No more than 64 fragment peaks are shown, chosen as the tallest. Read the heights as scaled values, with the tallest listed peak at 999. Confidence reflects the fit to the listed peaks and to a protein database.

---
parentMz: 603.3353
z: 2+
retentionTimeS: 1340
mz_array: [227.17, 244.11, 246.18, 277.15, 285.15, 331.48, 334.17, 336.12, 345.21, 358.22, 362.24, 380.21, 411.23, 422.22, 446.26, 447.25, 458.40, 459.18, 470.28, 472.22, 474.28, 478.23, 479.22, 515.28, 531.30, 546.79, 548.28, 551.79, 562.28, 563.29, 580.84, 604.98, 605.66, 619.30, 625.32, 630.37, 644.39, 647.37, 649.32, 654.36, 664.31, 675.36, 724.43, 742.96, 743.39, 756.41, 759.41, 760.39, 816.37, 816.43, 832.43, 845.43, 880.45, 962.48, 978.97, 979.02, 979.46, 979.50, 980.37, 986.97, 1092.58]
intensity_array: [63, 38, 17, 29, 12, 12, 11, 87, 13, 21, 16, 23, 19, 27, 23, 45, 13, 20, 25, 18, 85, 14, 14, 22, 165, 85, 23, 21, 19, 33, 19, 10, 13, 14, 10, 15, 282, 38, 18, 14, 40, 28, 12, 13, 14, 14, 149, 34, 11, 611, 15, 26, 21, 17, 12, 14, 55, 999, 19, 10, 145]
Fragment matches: 227.17: b2, 277.15: int(LY), 336.12: int(YGD), 362.24: a3, 380.21: y6^2, 447.25: b4, 470.28: int(LGWL), 472.22: int(DLGW), 474.28: y3, 531.30: y4, 546.79: y9^2, 562.28: b5, 644.39: y5, 675.36: b6, 759.41: y6, 816.43: y7, 962.48: y8-NH3, 979.50: y8, 1092.58: y9
Top hit: ILYGDLGWLR
Assignment confidence: 99%
PTMs: none
Chemical formula: C58H88N14O14
Theoretical neutral mass: 1204.6604 Da
Precursor mass error: -3.6 ppm
Intensity explained: 78%
Backbone bonds with an ion: 7 of 9
Organism: Saccharomyces cerevisiae
Measured neutral mass: 1204.656 Da
Residues the ladder does not order: W8-R10

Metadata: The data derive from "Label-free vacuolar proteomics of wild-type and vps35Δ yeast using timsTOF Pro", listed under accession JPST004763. Sample: Saccharomyces cerevisiae. Sample details: strain: BY4741; material: isolated vacuoles; genotype: wild type; time: stationary phase. Protease used: trypsin. The mass spectrometer used for acquisition was timsTOF Pro.